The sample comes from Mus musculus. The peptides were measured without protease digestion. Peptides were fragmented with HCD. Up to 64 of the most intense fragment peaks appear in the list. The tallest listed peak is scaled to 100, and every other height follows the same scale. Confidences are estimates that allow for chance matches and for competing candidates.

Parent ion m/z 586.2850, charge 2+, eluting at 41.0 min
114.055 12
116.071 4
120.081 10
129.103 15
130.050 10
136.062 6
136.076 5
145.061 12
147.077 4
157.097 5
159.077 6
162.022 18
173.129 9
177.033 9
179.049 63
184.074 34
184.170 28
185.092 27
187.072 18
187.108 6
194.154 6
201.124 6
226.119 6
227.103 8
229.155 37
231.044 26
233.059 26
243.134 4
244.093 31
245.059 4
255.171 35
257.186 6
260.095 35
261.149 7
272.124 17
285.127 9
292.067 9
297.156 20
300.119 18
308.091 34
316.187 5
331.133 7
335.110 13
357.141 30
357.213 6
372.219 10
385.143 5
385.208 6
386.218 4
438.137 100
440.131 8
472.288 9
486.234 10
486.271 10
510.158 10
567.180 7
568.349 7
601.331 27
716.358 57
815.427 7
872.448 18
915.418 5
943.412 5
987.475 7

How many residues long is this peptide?
The peptide has 11 residues.

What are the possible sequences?
[+42.0106]-AADGVDERSPL
Match confidence: 99%

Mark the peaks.
114.055 b1, 157.097 a2, 185.092 b2, 229.155 y2, 244.093 internal-ADG, 272.124 a3, 300.119 b3, 316.187 y3, 357.141 b4, 472.288 y4, 601.331 y5, 716.358 y6, 815.427 y7, 872.448 y8, 915.418 a9, 943.412 b9, 987.475 y9

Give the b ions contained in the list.
b1, b2, b3, b4 and b9.

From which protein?
Type 2 phosphatidylinositol 4,5-bisphosphate 4-phosphatase (Pip4p2, Q9CZX7), residues 2 to 12.